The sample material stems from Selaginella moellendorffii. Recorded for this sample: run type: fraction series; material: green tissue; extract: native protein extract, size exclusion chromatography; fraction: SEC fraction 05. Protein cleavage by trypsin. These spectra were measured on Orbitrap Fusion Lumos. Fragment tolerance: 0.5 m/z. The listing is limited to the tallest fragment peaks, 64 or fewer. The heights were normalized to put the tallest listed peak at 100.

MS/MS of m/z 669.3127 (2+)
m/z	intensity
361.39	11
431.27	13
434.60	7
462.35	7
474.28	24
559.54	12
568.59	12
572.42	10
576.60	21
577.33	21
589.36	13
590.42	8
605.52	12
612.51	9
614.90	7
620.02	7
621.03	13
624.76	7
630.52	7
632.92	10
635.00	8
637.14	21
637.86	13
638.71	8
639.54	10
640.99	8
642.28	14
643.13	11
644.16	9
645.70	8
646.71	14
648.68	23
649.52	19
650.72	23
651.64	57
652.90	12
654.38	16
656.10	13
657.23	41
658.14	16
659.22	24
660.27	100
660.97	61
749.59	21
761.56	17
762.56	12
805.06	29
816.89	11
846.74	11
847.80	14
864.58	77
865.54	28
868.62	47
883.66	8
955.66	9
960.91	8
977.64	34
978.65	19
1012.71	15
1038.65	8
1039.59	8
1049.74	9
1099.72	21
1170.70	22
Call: DSSAIDTADTSVR, confident, 99%
Chemical formula: C52H88N16O25
Monoisotopic mass: 1336.6107 Da
Bond coverage: 7 of 12
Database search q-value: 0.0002
Neutral mass: 1336.611 Da
Peak assignments: y3 or b4 361.39, y4 462.35, b5 474.28, y5-H2O or y11-H2O²⁺ 559.54, y11²⁺ 568.59, y5 577.33, b6 589.36, y6-H2O 630.52, y6 648.68, prec-H2O²⁺ 660.27, y7 749.59, b8 761.56, y8 864.58, y8 M+1 865.54, y9 977.64, y9 M+1 978.65